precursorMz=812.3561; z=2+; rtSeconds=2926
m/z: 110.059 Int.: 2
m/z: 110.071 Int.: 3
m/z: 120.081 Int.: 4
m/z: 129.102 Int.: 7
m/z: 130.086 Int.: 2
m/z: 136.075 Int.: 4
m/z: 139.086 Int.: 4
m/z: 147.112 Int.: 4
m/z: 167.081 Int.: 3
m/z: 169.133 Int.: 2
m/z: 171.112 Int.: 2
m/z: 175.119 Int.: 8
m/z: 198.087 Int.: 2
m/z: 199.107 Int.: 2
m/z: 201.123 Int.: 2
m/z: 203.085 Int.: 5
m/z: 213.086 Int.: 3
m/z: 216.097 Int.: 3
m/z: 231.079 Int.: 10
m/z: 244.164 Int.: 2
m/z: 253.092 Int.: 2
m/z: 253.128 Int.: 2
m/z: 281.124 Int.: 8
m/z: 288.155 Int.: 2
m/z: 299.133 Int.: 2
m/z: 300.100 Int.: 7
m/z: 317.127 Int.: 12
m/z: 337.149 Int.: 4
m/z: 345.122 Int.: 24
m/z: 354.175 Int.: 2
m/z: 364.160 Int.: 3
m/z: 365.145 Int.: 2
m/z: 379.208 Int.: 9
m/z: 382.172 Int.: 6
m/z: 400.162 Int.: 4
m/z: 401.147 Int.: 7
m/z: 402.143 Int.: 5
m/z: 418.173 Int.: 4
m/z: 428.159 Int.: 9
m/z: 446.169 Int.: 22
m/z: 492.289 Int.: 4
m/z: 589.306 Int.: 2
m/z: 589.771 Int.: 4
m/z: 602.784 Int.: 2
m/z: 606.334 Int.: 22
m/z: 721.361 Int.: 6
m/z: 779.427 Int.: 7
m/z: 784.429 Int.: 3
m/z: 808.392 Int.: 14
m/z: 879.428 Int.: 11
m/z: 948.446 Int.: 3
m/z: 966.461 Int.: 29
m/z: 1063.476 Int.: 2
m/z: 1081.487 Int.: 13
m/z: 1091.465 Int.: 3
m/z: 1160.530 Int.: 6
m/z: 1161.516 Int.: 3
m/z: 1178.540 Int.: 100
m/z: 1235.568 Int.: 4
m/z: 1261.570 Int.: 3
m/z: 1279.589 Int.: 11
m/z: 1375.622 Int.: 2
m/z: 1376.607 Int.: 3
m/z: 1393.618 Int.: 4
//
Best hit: (ac)-MGNTPDSASDNLGFR
Assignment confidence: almost certain
Modified residues: acetylation on the N-terminus | Chemical formula: C66H102N20O26S | Calculated mass: 1622.6995 Da | Explained intensity: 77% | Bonds covered: 12 of 14 | From protein: Inactive C-alpha-formylglycine-generating enzyme 2 (SUMF2, Q8NBJ7) | Order taken from the database: M1-G2, G13-F14
Annotated peaks: 175.119 -> y1; 379.208 -> y3; 492.289 -> y4; 606.334 -> y5; 721.361 -> y6; 808.392 -> y7; 879.428 -> y8; 966.461 -> y9; 1081.487 -> y10; 1178.540 -> y11; 589.771 -> y11++; 1279.589 -> y12; 1393.618 -> y13; 231.079 -> b2; 345.122 -> b3; 446.169 -> b4; 589.306 -> y5-NH3; 948.446 -> y9-H2O; 1063.476 -> y10-H2O; 1160.530 -> y11-H2O; 1161.516 -> y11-NH3; 1261.570 -> y12-H2O; 1375.622 -> y13-H2O; 1376.607 -> y13-NH3; 428.159 -> b4-H2O; 203.085 -> a2; 317.127 -> a3; 418.173 -> a4; 171.112 -> int LG; 198.087 -> int NT-H2O; 199.107 -> int TP; 213.086 -> int PD; 216.097 -> int NT; 120.081 -> immonium F

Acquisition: Source organism: Homo sapiens. Sample details: clinical group: histologically normal; time: adult; material: testis; extract: SDS-PAGE gel protein fractionation; method: gel fractionation, LTQ Orbitrap Elite; fraction: 18. The digest was prepared with trypsin. Fragmentation used: HCD.